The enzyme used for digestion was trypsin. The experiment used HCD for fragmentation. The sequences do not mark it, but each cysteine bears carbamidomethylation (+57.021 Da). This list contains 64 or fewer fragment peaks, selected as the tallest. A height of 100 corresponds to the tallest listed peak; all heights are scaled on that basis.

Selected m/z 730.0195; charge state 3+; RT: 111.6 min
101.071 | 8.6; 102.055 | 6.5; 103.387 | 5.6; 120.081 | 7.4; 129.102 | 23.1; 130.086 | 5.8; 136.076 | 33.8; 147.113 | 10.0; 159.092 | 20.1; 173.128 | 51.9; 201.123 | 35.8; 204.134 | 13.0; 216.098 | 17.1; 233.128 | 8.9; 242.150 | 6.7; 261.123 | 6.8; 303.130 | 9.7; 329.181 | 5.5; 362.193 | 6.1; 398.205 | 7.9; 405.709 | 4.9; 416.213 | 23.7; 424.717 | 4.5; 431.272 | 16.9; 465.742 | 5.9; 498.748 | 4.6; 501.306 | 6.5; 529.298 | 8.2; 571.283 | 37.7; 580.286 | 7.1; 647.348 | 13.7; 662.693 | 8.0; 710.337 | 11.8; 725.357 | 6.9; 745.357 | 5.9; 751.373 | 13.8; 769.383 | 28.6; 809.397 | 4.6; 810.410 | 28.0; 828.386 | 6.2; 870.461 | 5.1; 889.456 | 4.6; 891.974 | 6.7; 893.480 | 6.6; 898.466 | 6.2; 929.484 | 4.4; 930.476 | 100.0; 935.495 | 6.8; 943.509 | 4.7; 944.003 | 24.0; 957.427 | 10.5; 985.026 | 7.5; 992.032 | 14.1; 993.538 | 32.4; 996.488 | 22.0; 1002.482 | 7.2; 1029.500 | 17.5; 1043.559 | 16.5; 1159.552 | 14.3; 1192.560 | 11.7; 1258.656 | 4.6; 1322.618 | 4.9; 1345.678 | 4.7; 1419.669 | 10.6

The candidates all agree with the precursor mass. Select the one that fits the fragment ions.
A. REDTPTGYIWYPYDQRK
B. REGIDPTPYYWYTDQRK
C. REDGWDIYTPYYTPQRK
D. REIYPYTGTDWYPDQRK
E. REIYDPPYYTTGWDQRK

B, namely REGIDPTPYYWYTDQRK. Matched b and y ion counts: 2 for A, 16 for B, 2 for C, 2 for D and 2 for E.

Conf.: 99%
Identified fragments: 101.071 immonium Q | 102.055 immonium E | 129.102 y1-H2O+ | 130.086 y1-NH3+ | 136.076 immonium Y | 147.113 y1+ | 159.092 immonium W | 405.709 y6++ | 424.717 b8-H2O++ | 431.272 y3+ | 498.748 y7++ | 571.283 b5+ | 580.286 y8++ | 647.348 y5+ | 710.337 y10++ | 751.373 b7-H2O+ | 769.383 b7+ | 810.410 y6+ | 996.488 y7+ | 1029.500 b9+ | 1159.552 y8+ | 1192.560 b10+ | 1322.618 y9+ | 1419.669 y10+